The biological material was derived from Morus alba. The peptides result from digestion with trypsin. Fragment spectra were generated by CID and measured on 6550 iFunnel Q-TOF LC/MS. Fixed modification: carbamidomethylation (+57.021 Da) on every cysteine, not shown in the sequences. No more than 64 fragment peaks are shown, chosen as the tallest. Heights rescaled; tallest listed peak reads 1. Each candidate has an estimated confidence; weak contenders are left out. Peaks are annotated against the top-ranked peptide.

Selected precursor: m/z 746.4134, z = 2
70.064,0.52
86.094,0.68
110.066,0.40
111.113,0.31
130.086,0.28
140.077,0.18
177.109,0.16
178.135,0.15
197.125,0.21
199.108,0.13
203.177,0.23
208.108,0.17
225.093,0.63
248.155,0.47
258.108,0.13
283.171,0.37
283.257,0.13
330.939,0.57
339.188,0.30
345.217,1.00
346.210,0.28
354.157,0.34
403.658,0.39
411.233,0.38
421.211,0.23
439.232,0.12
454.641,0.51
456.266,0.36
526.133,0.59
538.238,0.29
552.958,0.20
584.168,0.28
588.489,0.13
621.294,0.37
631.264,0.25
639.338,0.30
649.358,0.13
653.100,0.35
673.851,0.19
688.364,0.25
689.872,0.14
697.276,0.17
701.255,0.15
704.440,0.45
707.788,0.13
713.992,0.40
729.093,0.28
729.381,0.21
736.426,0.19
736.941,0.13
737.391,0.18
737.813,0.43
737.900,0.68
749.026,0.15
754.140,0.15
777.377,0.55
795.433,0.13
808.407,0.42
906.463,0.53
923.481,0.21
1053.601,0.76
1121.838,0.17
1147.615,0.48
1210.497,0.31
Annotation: 345.217 y3 +PTK, 1053.601 y9, 639.338 y11 2+ +SH, 689.872 y12 2+ +T, 439.232 b4, 649.358 b6 +PL, 906.463 b8 +QE, 1147.615 b10 +LQ, 130.086 y1-NH3, 197.125 b2-H2O, 737.900 precursor-NH3 2+, 70.064 P immonium, 86.094 L/I immonium
Peptide call: ITSHPLQELQPTK
Est. probability: 0.99
Modified residues: none; Molecular formula: C66H110N18O21; Calculated monoisotopic mass: 1490.8093 Da; Error: +2.0 ppm; Explained intensity: 29%; Bonds covered: 6 of 12; From protein: ERBB-3 BINDING PROTEIN 1 (L484_012024, W9R290)